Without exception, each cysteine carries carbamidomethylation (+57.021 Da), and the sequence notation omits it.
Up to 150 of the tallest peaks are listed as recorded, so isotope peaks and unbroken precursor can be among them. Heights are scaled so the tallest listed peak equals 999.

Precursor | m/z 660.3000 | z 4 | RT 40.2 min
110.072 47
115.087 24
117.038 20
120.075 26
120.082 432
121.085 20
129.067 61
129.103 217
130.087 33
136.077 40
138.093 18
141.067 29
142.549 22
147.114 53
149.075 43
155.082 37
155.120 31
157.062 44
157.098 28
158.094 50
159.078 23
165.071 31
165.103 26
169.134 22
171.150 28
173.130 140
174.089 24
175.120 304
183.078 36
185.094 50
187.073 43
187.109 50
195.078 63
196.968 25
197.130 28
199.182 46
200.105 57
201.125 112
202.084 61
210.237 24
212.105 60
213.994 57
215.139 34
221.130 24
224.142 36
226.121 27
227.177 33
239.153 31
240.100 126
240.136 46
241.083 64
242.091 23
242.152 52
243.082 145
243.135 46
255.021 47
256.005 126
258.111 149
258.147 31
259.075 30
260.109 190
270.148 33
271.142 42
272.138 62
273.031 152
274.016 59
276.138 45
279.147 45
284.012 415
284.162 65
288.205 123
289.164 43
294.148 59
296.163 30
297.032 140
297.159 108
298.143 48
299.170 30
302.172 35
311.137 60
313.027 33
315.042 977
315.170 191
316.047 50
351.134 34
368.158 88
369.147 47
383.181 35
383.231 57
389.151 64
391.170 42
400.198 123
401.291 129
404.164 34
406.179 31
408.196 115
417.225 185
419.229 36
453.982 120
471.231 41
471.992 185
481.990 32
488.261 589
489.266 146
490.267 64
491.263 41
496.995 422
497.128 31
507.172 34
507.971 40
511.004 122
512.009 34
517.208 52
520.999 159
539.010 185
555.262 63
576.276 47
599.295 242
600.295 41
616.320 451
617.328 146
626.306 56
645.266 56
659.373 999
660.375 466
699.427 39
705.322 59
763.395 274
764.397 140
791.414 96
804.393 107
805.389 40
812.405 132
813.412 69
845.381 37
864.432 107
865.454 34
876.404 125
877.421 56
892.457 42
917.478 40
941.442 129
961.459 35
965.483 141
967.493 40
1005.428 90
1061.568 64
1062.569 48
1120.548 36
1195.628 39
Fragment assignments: 175.120 y1 +R | 289.164 y2 +N | 417.225 y3 +Q | 488.261 y4 +A | 616.320 y5 +Q | 763.395 y6 +F | 864.432 y7 +T | 965.483 y8 +T | 158.094 y1-NH3 | 272.138 y2-NH3 | 400.198 y3-NH3 | 471.231 y4-NH3 | 599.295 y5-NH3 | 271.142 QAA internal | 284.162 LST-H2O internal | 302.172 LST internal | 389.151 MQE internal | 517.208 EQQM internal | 120.082 immonium F | 121.085 immonium F iso1 | 489.266 y4 iso1 | 490.267 y4 iso2 | 600.295 y5-NH3 iso1 | 617.328 y5 iso1 | 764.397 y6 iso1
Putative peptide: [Acetyl]-MQEQQMQEQAAQLSTTFQAQNR
Reliability: 90%
Next best: -
PTMs: acetylation on the N-terminus | Calculated mass: 2637.1911 Da | Cleavages seen: 8 of 21 | Observed mass: 2637.171 Da

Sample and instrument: The sample material stems from Homo sapiens. Digest: trypsin. Fragmentation | HCD.